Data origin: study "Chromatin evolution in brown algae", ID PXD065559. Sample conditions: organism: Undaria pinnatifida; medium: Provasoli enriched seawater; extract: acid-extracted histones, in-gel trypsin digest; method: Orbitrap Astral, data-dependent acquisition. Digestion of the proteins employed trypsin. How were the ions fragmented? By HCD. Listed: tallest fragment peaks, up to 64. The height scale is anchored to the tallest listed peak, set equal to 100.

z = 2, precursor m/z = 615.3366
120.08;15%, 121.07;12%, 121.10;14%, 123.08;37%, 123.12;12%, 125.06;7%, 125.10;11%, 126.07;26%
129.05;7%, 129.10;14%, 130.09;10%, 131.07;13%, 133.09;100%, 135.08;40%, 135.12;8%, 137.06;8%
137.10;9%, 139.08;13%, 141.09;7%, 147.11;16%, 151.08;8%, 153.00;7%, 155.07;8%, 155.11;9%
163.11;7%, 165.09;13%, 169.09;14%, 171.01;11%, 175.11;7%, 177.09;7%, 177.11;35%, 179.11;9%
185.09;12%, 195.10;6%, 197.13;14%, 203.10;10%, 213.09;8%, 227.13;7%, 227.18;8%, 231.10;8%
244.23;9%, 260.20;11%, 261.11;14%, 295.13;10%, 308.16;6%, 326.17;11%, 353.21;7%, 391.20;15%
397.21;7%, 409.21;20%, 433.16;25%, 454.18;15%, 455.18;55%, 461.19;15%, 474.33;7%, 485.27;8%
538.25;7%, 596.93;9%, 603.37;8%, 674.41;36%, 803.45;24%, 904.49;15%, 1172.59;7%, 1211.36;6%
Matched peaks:
129.10  y1-H2O
130.09  y1-NH3
147.11  y1
197.13  a2
260.20  y2
308.16  b3-H2O
326.17  b3
409.21  b4-H2O
474.33  y4
538.25  b5-H2O
603.37  y5
674.41  y6
803.45  y7
904.49  y8
Likeliest peptide: (-17.03)-QLTTEAETILK, 99%
Elemental formula: C54H92N12O20; Precursor mass error: +2.9 ppm; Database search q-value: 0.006; From protein: ATP synthase subunit alpha (atpA, A0A6B7IHV9); Neutral mass: 1228.659 Da; Order not shown by the fragments: Q1-T3, T8-I9